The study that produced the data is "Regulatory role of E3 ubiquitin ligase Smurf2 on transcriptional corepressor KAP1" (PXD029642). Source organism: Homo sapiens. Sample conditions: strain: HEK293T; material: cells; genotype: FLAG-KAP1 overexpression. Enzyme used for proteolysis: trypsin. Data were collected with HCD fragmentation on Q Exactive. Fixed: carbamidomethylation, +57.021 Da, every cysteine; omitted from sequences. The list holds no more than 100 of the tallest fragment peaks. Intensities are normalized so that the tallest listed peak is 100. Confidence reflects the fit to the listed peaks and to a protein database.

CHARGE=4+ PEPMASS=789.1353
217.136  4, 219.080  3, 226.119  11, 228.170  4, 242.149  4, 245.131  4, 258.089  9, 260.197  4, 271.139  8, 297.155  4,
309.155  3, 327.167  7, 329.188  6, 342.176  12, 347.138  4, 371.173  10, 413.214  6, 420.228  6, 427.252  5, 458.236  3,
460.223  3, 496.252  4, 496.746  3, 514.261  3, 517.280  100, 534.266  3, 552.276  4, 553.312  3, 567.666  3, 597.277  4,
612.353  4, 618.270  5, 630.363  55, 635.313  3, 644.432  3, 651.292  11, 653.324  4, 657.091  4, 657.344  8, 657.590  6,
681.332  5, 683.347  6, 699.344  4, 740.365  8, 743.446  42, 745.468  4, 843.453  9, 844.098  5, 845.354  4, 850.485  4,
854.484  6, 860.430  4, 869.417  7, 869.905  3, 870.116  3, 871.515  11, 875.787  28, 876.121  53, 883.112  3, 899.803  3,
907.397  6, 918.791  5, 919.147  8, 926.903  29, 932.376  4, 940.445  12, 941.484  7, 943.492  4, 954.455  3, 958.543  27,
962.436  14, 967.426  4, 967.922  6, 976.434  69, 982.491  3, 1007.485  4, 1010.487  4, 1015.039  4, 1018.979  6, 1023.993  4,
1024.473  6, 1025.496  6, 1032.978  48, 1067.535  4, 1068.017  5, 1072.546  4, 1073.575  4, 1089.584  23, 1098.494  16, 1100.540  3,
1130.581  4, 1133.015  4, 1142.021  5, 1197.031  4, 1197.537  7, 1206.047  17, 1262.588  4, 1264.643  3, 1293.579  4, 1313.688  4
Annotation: 217.136: int(IM-CO); 219.080: int(MS); 228.170: b2; 242.149: int(QI); 245.131: int(IM); 258.089: int(PC); 260.197: y2; 347.138: int(MSQ); 371.173: int(LPC); 420.228: y3; 460.223: int(IMSQ); 517.280: y4; 618.270: b15³⁺; 630.363: y5; 651.292: b16³⁺; 743.446: y6; 854.484: y7-NH3; 871.515: y7; 907.397: b7; 926.903: b15²⁺; 958.543: y8; 967.426: b16-H2O²⁺; 967.922: b16-NH3²⁺; 976.434: b16²⁺; 1024.473: b17-NH3²⁺; 1032.978: b17²⁺; 1067.535: y18²⁺; 1072.546: y9-NH3; 1089.584: y9; 1098.494: b18²⁺; 1133.015: b19-H2O²⁺; 1142.021: b19²⁺; 1197.031: b20-H2O²⁺; 1197.537: b20-NH3²⁺; 1206.047: b20²⁺; 1262.588: b21²⁺; 1293.579: b11
Peptide call: VKEFCENLSADCRENVIMSQILPCIK
Probability correct: 99%
Error: -0.2 ppm | Share of listed intensity explained: 60% | Bond coverage: 14 of 25 | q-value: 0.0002 | Taxon: Homo sapiens | Neutral mass: 3152.512 Da | Stretches of unproven order: V1-K2, E3-N7, S9-D11, C12-N15, I25-K26